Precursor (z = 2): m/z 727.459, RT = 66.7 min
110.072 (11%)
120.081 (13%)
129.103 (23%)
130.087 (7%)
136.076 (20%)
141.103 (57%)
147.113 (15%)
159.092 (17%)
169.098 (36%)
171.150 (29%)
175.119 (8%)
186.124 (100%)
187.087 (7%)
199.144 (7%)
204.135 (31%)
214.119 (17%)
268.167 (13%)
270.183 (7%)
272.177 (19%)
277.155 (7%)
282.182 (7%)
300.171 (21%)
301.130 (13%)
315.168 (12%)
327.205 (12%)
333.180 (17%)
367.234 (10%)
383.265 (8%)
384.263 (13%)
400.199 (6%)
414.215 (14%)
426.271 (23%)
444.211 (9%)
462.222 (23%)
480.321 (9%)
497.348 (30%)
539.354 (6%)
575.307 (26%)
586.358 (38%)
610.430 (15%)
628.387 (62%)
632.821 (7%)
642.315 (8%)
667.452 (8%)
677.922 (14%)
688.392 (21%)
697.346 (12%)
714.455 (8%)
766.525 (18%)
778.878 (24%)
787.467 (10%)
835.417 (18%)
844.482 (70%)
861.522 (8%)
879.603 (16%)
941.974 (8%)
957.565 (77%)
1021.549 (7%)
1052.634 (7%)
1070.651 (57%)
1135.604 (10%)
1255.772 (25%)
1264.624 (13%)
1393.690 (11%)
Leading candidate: VVK[Carbamidomethyl]LLGVIIEEGK
Posterior probability: 90%
Mods: carbamidomethylation on K3; Elemental formula: C67H120N16O19; Share of listed intensity explained: 61%; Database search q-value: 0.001; Source protein: Receptor-interacting serine/threonine-protein kinase 1 (RIPK1, Q13546); Taxon: Homo sapiens; Residues the ladder does not order: none
Explained peaks:
110.072 (11%) <unassigned>
120.081 (13%) <unassigned>
129.103 (23%) <y1-H2O>
130.087 (7%) <y1-NH3>
136.076 (20%) <unassigned>
141.103 (57%) <unassigned>
147.113 (15%) <y1>
159.092 (17%) <unassigned>
169.098 (36%) <unassigned>
171.150 (29%) <a2>
175.119 (8%) <unassigned>
186.124 (100%) <y2-H2O>
187.087 (7%) <unassigned>
199.144 (7%) <b2>
204.135 (31%) <y2>
214.119 (17%) <unassigned>
268.167 (13%) <unassigned>
270.183 (7%) <internal LGV>
272.177 (19%) <unassigned>
277.155 (7%) <unassigned>
282.182 (7%) <unassigned>
300.171 (21%) <unassigned>
301.130 (13%) <unassigned>
315.168 (12%) <y3-H2O>
327.205 (12%) <unassigned>
333.180 (17%) <y3>
367.234 (10%) <b3-NH3>
383.265 (8%) <internal LLGV>
384.263 (13%) <b3>
400.199 (6%) <unassigned>
414.215 (14%) <unassigned>
426.271 (23%) <unassigned>
444.211 (9%) <y4-H2O>
462.222 (23%) <y4>
480.321 (9%) <b4-NH3>
497.348 (30%) <b4>
539.354 (6%) <unassigned>
575.307 (26%) <y5>
586.358 (38%) <unassigned>
610.430 (15%) <b5>
628.387 (62%) <y11++>
632.821 (7%) <unassigned>
642.315 (8%) <unassigned>
667.452 (8%) <b6>
677.922 (14%) <y12++>
688.392 (21%) <y6>
697.346 (12%) <unassigned>
714.455 (8%) <unassigned>
766.525 (18%) <b7>
778.878 (24%) <unassigned>
787.467 (10%) <y7>
835.417 (18%) <unassigned>
844.482 (70%) <y8>
861.522 (8%) <unassigned>
879.603 (16%) <b8>
941.974 (8%) <unassigned>
957.565 (77%) <y9>
1021.549 (7%) <unassigned>
1052.634 (7%) <y10-H2O>
1070.651 (57%) <y10>
1135.604 (10%) <unassigned>
1255.772 (25%) <y11>
1264.624 (13%) <unassigned>
1393.690 (11%) <unassigned>

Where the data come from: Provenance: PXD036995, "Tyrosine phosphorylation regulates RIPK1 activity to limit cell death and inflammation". Organism: Homo sapiens. Experimental condition: strain: HEK293T; material: cells; genotype: overexpression of Flag-tagged human RIPK1; treatment: anti-Flag pull-down of Flag-RIPK1; extract: anti-Flag immunoprecipitate, in-gel tryptic digest. Peptides were generated by digestion with trypsin. Which instrument and fragmentation? Orbitrap Fusion and HCD.